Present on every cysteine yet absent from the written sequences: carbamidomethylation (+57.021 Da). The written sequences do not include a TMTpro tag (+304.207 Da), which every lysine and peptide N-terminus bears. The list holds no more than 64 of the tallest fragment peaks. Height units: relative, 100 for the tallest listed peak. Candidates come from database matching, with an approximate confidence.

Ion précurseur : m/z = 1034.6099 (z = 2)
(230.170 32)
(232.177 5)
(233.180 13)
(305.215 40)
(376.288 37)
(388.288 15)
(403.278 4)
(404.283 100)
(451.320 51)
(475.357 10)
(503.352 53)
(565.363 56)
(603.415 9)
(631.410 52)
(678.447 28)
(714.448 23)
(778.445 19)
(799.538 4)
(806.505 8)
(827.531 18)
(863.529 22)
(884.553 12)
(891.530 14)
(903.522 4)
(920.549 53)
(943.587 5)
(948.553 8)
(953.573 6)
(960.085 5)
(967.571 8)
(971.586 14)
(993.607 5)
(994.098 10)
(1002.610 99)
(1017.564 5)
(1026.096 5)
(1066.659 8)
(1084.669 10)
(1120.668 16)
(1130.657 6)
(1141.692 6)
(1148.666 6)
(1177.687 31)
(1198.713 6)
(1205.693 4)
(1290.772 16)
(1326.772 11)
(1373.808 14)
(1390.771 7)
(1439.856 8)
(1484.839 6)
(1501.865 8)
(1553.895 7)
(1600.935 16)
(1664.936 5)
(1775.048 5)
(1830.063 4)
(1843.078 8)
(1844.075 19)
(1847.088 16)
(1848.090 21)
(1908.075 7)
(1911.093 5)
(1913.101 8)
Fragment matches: 451.320 -> y1 +K; 565.363 -> y2 +N; 678.447 -> y3 +I; 806.505 -> y4 +Q; 863.529 -> y5 +G; 920.549 -> y6 +G; 1120.668 -> y8 +SL; 1177.687 -> y9 +G; 1290.772 -> y10 +L; 1664.936 -> y13 +VQM[Oxidation]; 404.283 -> b1 +V; 503.352 -> b2 +V; 631.410 -> b3 +Q; 778.445 -> b4 +M[Oxidation]; 891.530 -> b5 +L; 948.553 -> b6 +G; 1148.666 -> b8 +SL; 1205.693 -> b9 +G; 1390.771 -> b11 +GQ; 903.522 -> y6-NH3; 1373.808 -> y11-CH4SO; 1501.865 -> y12-CH4SO; 1600.935 -> y13-CH4SO; 714.448 -> b4-CH4SO; 827.531 -> b5-CH4SO; 884.553 -> b6-CH4SO; 971.586 -> b7-CH4SO; 1017.564 -> b7-H2O; 1084.669 -> b8-CH4SO; 1130.657 -> b8-H2O; 1141.692 -> b9-CH4SO; 1198.713 -> b10-CH4SO; 1326.772 -> b11-CH4SO; 1439.856 -> b12-CH4SO; 1553.895 -> b13-CH4SO; 376.288 -> a1; 475.357 -> a2; 603.415 -> a3; 1002.610 -> prec-CH4SO 2+; 1026.096 -> prec-NH3 2+; 305.215 -> cleaved tag
Putative peptide: VVQM[Oxidation]LGSLGGQINK (very high)
Precursor error: +2.2 ppm; Bonds covered: 12 of 13; Species: Homo sapiens; Order not fixed by the main ion series: S7-L8

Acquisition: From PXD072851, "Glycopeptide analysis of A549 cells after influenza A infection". Experimental condition: organism: Homo sapiens; influenza A virus; strain: A549; material: cells; fraction: F14. Peptides were generated by digestion with trypsin. Ions fragmented via HCD.